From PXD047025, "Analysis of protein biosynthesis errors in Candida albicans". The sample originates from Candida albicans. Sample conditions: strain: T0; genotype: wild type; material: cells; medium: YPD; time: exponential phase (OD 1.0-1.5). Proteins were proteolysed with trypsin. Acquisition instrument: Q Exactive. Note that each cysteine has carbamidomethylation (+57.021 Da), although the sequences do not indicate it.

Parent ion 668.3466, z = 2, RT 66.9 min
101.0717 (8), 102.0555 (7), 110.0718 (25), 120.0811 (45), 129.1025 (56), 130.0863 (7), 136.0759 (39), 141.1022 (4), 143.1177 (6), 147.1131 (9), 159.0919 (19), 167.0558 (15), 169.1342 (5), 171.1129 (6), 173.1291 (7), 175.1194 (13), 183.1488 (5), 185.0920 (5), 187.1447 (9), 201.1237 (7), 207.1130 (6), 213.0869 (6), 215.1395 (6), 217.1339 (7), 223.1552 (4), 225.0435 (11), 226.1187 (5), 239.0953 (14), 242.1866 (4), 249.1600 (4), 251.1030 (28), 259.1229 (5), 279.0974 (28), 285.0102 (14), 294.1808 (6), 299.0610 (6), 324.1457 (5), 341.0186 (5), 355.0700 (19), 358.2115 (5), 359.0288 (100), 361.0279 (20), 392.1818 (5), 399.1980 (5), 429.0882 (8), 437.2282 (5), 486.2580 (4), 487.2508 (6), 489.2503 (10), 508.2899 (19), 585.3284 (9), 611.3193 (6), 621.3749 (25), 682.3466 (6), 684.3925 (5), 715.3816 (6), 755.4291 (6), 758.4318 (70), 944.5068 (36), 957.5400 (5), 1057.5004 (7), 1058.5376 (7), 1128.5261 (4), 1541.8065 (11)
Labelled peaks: y1+ (175.1194) | y4+ (508.2899) | y5+ (621.3749) | y6+ (758.4318) | y7+ (944.5068) | b2+ (279.0974) | b3+ (392.1818) | a2+ (251.1030) | int(LWH) (437.2282) | H immonium (110.0718) | Y immonium (136.0759) | W immonium (159.0919)
Candidate sequences:
* DYLWHIYGLR (0.99)
Formula: C65H90N16O15; Calculated monoisotopic mass: 1334.6772 Da; Share of listed intensity explained: 36%; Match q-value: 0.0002; Observed mass: 1334.679 Da